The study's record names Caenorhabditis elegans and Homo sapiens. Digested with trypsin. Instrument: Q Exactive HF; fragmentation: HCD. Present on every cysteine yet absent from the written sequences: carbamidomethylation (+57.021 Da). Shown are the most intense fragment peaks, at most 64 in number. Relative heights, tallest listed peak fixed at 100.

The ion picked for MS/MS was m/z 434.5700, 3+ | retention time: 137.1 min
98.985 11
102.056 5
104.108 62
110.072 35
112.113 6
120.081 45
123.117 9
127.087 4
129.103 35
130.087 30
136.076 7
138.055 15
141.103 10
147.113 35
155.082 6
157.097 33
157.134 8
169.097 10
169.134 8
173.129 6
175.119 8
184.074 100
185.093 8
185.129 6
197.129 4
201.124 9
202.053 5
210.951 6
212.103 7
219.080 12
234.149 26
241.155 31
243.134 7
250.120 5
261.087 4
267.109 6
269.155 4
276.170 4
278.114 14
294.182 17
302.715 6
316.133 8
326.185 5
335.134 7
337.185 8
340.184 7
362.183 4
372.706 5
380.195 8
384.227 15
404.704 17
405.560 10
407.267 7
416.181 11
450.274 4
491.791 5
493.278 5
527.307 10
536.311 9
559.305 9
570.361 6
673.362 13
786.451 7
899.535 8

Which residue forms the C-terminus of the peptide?
Lysine (K).

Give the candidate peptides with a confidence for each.
SPAM[Oxidation]LLHELFK, 99%

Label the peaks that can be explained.
ion	m/z
imm. F	120.081
imm. H	110.072
y1-H2O	129.103
y1	147.113
a2	157.097
y1-NH3	130.087
y2	294.182
y5	673.362
y10+++	405.560
y9-CH4SO++	527.307
y4	536.311
y9++	559.305
int. PAM[Oxidation]	316.133
y5++	337.185
b2	185.093
int. LHE	380.195
y7	899.535
y6	786.451
y3	407.267
int. LLHE	493.278
imm. E	102.056
y7++	450.274
int. LHE-H2O	362.183
y2-H2O	276.170